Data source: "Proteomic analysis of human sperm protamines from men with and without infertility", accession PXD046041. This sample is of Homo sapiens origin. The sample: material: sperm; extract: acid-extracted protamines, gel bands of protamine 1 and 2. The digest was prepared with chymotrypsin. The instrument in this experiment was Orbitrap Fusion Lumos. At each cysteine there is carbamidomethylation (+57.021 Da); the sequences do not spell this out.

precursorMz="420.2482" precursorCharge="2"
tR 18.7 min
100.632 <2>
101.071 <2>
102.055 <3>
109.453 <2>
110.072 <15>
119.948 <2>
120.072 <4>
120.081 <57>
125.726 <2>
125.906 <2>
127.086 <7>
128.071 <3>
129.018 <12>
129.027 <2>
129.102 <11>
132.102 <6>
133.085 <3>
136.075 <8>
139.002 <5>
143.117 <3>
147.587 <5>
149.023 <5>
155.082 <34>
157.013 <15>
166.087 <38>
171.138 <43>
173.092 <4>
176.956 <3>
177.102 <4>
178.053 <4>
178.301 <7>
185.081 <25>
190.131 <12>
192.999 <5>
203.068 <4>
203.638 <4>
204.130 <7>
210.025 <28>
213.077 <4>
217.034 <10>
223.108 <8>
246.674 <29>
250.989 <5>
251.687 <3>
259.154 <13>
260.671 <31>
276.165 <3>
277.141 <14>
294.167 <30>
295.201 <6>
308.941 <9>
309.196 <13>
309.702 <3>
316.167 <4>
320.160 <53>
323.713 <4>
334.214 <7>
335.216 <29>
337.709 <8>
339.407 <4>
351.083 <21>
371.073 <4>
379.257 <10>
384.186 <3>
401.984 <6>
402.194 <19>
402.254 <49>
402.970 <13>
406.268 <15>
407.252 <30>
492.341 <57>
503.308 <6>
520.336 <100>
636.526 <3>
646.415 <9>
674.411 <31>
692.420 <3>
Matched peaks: {"110.072": "Imm-H", "120.081": "Imm-F", "127.086": "int PG-CO", "155.082": "int PG", "166.087": "y(1)", "223.108": "y(2)", "260.671": "b(4)^2", "277.141": "b(2)-NH3", "294.167": "b(2)", "309.196": "b(5)^2", "320.160": "y(3)", "337.709": "b(6)^2", "379.257": "a(3)", "407.252": "b(3)", "492.341": "a(4)", "503.308": "b(4)-NH3", "520.336": "b(4)", "646.415": "a(6)", "674.411": "b(6)"}
Shortlist:
* HRIIPGF, probability 0.98
Modified residues: none
Calculated monoisotopic mass: 838.4814 Da
Error: +0.6 ppm